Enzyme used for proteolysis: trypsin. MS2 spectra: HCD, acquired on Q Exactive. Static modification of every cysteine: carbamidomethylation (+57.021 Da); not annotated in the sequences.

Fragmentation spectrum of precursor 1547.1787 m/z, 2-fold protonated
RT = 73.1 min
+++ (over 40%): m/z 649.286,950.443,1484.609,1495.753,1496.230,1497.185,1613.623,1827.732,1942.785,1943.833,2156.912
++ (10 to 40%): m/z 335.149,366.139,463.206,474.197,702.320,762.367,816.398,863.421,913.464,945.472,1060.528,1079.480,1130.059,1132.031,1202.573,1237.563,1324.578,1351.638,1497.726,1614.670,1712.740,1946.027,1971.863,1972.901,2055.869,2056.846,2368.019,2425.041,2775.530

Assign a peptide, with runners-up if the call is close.
AYFGSGSGPITLDDVECSGTESTLWQCR
Confidence: 99%

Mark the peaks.
335.149 -> y2, 463.206 -> y3, 649.286 -> y4, 762.367 -> y5, 863.421 -> y6, 950.443 -> y7, 1079.480 -> y8, 1237.563 -> y10, 1324.578 -> y11, 1484.609 -> y12, 1712.740 -> y14, 1827.732 -> y15, 1942.785 -> y16, 2055.869 -> y17, 2156.912 -> y18

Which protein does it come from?
Scavenger receptor cysteine-rich domain-containing protein DMBT1 (DMBT1, Q9UGM3), residues 1939 to 1966.